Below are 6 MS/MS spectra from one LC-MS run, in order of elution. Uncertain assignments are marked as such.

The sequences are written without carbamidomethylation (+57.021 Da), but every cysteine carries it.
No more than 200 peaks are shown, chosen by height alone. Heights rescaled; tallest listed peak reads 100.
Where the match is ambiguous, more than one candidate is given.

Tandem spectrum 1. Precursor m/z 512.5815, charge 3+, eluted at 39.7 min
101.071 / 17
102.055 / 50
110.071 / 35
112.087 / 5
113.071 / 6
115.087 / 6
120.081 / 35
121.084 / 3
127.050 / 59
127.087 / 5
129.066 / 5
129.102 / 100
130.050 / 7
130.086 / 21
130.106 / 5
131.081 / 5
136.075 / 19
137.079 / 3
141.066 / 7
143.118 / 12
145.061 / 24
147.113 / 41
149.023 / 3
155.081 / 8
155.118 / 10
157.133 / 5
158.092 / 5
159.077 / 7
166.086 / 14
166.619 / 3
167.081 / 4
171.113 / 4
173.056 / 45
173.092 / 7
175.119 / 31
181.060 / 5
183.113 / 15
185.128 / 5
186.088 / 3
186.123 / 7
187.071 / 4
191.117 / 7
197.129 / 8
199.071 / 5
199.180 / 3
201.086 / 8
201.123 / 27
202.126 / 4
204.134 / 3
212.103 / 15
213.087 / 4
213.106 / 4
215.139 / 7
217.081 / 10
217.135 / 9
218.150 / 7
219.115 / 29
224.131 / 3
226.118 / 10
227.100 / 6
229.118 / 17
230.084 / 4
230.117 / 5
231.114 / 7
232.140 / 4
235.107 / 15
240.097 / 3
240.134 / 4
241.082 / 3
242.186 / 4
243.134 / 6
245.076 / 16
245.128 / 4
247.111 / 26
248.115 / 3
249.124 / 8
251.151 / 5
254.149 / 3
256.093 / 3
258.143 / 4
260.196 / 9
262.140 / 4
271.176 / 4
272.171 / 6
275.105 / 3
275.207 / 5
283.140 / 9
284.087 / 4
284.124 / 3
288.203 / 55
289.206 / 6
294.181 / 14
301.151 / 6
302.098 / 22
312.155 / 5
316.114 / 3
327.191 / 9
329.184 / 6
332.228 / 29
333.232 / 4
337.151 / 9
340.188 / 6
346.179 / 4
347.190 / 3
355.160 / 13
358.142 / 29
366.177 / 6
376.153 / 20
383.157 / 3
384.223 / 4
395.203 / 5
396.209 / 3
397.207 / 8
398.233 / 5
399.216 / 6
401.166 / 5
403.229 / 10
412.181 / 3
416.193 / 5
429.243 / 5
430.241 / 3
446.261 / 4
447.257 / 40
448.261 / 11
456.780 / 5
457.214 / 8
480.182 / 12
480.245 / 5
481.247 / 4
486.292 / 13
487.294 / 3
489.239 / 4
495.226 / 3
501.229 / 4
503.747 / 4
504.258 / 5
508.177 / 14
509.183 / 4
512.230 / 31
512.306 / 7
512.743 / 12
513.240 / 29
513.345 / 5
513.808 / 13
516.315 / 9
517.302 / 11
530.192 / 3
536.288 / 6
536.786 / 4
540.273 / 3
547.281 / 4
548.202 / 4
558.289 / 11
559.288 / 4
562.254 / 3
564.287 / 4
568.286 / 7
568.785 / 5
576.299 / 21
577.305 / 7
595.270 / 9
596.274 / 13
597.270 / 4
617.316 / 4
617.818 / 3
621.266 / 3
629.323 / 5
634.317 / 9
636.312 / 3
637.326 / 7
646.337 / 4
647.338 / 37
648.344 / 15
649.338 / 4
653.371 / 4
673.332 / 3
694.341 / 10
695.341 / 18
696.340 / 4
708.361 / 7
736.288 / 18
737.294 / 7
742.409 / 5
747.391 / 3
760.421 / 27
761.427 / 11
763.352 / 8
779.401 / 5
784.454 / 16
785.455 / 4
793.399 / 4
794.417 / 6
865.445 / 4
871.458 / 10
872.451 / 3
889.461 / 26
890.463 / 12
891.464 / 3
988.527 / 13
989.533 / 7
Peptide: unknown
Measured neutral mass: 1534.723 Da

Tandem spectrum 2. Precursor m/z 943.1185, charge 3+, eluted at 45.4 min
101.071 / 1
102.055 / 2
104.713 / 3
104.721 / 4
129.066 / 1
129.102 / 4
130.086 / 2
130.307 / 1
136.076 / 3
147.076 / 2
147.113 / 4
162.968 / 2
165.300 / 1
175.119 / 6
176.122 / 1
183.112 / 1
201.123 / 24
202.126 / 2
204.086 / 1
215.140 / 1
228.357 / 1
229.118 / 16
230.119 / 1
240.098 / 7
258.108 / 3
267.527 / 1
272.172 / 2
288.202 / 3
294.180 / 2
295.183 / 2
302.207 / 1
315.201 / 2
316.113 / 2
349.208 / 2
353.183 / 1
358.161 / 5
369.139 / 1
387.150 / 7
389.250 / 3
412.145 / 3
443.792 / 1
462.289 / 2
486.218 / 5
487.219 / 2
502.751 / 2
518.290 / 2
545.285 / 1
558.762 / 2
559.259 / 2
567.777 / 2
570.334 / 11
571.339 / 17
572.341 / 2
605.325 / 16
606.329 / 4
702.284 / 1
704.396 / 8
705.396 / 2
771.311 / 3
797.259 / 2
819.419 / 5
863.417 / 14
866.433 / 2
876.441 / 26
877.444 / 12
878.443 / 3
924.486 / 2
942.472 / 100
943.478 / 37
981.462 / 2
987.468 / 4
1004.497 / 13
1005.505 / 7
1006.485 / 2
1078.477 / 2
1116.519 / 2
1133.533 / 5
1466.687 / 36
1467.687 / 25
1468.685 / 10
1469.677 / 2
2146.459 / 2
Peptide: no peptide assigned
Measured neutral mass: 2826.334 Da

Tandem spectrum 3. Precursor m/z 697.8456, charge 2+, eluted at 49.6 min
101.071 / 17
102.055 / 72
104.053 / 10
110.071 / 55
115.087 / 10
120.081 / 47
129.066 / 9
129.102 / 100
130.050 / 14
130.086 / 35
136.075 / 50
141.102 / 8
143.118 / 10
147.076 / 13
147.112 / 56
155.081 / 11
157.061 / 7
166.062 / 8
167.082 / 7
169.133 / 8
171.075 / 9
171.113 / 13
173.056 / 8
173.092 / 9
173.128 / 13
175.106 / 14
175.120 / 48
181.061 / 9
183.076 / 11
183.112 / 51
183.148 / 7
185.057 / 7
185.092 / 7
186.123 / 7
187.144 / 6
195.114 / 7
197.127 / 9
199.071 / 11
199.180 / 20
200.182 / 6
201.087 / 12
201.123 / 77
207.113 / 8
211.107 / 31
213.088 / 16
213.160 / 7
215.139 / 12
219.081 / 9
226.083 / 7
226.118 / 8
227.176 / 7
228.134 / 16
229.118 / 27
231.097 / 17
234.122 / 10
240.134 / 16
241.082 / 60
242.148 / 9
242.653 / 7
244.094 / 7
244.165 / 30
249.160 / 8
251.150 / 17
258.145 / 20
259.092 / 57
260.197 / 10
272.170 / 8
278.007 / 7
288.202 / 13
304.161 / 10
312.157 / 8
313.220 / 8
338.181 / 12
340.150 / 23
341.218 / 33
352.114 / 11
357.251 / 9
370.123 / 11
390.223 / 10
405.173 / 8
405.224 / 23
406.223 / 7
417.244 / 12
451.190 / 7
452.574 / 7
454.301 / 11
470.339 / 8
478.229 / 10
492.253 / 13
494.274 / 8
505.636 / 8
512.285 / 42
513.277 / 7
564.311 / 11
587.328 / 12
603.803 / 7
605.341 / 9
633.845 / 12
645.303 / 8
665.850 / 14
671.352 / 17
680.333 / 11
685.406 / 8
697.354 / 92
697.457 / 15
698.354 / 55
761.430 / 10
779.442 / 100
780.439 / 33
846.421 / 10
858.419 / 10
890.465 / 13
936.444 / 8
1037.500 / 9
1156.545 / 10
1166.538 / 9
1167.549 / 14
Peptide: no confident match
Measured neutral mass: 1393.677 Da

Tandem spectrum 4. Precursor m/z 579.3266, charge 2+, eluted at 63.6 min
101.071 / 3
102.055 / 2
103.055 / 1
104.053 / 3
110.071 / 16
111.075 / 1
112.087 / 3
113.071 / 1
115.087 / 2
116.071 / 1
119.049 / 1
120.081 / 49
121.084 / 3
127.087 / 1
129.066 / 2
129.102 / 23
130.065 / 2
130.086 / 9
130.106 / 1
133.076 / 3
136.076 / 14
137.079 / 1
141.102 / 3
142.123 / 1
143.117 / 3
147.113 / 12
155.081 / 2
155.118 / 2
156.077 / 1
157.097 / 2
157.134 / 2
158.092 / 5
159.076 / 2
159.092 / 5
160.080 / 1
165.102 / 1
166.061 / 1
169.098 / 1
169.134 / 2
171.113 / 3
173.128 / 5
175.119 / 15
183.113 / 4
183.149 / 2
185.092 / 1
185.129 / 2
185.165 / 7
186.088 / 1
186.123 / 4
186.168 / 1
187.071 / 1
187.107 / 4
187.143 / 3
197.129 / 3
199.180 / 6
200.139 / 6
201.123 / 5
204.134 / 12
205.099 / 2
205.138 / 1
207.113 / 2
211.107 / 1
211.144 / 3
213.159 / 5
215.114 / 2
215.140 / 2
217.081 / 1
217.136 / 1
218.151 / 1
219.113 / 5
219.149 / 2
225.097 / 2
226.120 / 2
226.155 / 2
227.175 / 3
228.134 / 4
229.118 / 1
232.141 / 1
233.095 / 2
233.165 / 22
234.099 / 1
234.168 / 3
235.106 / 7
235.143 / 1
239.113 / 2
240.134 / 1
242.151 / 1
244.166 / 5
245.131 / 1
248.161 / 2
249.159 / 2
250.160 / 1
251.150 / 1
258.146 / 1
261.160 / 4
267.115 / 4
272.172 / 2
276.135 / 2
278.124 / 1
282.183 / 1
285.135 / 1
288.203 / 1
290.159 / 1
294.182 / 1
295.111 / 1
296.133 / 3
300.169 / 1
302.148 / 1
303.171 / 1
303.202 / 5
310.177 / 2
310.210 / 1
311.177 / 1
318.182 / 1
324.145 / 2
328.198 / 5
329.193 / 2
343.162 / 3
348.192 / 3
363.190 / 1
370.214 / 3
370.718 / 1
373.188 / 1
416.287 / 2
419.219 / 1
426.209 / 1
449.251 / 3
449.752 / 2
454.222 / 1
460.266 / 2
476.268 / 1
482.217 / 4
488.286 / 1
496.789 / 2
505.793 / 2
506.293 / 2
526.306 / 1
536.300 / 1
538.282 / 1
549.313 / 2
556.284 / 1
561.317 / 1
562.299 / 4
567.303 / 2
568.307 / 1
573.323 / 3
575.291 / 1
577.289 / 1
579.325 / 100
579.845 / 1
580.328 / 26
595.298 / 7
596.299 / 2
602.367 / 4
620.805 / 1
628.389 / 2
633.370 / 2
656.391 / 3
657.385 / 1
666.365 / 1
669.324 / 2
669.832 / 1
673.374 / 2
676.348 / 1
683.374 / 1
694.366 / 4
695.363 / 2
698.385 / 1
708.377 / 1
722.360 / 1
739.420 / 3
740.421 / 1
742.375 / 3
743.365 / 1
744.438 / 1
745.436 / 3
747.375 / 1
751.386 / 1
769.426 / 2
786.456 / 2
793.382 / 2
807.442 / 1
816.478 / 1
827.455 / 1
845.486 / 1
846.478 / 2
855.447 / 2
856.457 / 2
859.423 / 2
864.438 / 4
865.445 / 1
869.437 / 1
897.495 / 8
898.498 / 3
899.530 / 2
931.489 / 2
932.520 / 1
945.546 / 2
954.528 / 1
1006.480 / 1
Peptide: unknown
Measured neutral mass: 1156.639 Da

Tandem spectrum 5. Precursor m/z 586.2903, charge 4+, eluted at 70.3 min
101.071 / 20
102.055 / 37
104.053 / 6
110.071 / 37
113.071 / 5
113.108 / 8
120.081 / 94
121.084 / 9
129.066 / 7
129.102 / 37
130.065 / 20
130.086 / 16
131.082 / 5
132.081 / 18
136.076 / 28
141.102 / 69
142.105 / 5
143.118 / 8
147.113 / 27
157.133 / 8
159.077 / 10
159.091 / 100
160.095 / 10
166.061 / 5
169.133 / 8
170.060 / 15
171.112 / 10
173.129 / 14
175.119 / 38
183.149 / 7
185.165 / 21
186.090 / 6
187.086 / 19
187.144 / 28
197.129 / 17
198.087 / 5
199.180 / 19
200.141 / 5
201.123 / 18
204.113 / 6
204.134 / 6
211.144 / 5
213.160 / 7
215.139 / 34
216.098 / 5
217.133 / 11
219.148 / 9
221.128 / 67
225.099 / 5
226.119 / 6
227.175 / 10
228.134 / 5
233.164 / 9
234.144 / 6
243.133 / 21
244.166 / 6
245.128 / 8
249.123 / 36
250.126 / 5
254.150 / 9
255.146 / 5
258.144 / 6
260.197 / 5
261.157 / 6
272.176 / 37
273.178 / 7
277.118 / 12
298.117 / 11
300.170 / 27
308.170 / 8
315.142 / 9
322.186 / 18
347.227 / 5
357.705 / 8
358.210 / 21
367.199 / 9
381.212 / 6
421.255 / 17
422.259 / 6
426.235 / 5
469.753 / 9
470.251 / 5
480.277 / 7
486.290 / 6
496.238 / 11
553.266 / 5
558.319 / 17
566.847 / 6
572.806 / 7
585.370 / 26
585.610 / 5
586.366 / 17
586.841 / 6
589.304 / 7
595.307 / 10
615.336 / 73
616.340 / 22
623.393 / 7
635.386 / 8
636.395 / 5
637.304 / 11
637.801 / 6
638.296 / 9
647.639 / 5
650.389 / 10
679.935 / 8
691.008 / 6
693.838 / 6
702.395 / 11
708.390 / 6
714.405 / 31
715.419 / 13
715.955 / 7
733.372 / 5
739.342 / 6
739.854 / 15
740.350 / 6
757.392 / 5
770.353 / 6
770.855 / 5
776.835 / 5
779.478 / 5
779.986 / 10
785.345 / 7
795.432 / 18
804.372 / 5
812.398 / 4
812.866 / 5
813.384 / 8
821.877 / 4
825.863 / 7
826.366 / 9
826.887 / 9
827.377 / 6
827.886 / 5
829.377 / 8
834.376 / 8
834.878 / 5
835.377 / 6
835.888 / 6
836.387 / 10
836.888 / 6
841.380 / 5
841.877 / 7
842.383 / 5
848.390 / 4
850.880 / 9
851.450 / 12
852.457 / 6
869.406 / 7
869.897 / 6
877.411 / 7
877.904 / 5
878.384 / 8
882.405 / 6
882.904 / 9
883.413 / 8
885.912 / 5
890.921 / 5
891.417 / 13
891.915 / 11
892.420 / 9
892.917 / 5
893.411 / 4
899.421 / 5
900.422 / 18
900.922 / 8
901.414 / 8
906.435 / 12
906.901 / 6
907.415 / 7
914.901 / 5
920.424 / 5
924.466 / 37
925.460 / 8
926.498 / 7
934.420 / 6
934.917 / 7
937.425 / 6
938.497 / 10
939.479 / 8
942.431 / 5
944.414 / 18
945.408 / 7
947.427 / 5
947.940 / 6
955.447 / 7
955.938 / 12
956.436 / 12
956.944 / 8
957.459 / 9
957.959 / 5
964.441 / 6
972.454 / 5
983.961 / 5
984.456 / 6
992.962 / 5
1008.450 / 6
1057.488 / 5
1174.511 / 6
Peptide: unknown
Measured neutral mass: 2341.132 Da
Several fragments fit a peptide of similar m/z: TFESLVDFSK, charge 2, m/z 586.80; its peaks: y1 147.113, y2 234.144, b2 249.123, y3 381.212, y4 496.238, y5 595.307, y6 708.390, y8 924.466

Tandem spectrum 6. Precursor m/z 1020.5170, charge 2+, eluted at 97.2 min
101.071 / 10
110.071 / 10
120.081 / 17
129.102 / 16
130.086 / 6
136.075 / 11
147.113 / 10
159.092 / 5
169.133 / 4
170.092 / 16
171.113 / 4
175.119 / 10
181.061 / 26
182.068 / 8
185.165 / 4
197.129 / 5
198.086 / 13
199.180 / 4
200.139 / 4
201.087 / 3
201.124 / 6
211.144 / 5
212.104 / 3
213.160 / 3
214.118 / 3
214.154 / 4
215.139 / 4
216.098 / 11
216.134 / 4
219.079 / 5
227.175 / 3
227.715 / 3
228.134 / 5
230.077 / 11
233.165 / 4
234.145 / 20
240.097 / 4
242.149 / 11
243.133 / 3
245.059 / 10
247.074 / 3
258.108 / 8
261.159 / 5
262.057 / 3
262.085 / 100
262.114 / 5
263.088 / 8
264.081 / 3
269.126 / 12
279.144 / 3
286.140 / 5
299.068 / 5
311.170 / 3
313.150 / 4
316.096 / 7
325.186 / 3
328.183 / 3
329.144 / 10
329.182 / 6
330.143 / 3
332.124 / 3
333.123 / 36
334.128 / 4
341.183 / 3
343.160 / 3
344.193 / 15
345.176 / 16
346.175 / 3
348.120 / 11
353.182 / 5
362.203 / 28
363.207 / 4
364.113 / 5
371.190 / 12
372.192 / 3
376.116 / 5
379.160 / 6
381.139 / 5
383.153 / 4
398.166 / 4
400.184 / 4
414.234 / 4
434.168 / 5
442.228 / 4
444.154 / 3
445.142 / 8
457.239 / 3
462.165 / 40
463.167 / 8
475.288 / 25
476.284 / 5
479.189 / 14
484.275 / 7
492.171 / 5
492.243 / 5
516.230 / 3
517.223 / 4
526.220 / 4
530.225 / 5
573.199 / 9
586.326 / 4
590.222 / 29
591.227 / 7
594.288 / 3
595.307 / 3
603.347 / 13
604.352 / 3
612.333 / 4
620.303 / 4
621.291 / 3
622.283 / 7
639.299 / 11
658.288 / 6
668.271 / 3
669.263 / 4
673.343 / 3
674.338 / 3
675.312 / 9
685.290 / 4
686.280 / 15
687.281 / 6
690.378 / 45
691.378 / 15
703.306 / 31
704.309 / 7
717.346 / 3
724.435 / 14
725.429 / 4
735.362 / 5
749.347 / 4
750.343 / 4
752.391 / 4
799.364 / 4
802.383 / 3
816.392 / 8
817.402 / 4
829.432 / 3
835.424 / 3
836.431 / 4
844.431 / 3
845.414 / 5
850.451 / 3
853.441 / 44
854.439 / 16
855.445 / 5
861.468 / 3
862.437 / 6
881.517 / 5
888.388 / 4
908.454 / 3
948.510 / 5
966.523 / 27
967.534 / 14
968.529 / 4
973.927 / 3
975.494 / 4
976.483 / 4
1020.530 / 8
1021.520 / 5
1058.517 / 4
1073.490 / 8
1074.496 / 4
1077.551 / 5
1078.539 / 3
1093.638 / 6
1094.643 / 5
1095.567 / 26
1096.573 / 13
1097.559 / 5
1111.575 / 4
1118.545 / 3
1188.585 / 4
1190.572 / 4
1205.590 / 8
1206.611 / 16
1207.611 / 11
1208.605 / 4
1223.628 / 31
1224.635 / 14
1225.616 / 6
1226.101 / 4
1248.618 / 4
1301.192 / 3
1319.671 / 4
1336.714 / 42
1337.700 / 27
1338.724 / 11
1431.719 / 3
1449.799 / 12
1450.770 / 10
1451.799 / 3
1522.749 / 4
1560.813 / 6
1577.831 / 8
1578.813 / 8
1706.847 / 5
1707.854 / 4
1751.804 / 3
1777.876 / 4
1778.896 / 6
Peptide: no confident match
Measured neutral mass: 2039.019 Da

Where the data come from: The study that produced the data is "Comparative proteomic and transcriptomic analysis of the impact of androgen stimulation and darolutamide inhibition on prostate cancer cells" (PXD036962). The biological source of the sample is Homo sapiens. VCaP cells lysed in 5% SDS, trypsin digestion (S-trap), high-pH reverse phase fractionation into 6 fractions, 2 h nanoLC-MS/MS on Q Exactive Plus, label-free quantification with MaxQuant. Sample details: strain: VCaP; material: prostate cancer cell line. Protease used: trypsin. Fragmentation was carried out by HCD, with Q Exactive Plus as the instrument.